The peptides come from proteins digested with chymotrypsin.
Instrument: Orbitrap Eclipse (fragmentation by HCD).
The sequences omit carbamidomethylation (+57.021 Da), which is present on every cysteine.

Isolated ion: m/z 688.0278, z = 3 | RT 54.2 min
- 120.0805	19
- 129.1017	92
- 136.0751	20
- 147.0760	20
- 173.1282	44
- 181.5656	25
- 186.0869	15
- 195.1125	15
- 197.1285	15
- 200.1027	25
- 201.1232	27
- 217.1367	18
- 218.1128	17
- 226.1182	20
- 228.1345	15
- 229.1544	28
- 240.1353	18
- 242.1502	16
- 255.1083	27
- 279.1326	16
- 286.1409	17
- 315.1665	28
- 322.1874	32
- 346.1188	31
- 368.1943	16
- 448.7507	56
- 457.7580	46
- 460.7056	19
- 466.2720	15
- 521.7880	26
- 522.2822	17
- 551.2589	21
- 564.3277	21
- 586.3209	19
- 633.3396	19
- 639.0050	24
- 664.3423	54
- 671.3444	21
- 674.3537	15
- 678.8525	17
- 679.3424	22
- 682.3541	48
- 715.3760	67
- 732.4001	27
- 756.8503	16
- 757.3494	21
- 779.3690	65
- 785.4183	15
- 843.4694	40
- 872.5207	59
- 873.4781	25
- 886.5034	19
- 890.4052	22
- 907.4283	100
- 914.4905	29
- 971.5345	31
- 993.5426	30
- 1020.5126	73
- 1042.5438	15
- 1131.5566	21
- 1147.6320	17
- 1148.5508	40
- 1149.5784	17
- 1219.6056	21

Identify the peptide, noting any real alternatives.
SIRTQEKAQLQDLNDRF [almost certain]

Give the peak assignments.
322.1874  y2
551.2589  y4
664.3423  y5
779.3690  y6
907.4283  y7
1020.5126  y8
1219.6056  y10
674.3537  y11++
201.1232  b2
715.3760  b6
843.4694  b7
457.7580  b8++
521.7880  b9++
890.4052  y7-NH3
1131.5566  y9-NH3
448.7507  b8-H2O++
173.1282  a2
682.3541  p-NH3+++
200.1027  int AQ
228.1345  int LN
242.1502  int QL
120.0805  immonium F

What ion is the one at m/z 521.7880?
The peak at m/z 521.7880 comes from b9++, that is, the first 9 residues (SIRTQEKAQ), charge 2+.